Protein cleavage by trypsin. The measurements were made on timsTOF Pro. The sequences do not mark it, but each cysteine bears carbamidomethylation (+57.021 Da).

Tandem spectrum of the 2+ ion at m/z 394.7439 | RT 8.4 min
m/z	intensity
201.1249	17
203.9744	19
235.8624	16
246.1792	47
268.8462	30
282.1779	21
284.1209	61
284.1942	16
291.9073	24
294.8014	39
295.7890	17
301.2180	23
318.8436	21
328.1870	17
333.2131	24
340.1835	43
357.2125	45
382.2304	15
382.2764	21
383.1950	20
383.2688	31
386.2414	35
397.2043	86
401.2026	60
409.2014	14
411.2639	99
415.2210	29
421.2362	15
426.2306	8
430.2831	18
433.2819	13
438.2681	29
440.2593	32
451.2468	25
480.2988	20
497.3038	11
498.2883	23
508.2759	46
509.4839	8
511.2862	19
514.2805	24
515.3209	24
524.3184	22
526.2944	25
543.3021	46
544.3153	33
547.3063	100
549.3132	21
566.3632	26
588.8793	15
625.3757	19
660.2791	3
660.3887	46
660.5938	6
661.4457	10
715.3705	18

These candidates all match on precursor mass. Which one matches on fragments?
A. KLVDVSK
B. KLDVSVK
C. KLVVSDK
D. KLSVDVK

B.

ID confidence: near certain, 98%
Ion assignments: 246.1792 (y2 +VK), 333.2131 (y3 +S), 547.3063 (y5 +DV), 660.3887 (y6 +L), 357.2125 (b3 +KLD), 340.1835 (b3-NH3), 438.2681 (b4-H2O), 328.1870 (int LDV), 401.2026 (int DVSV)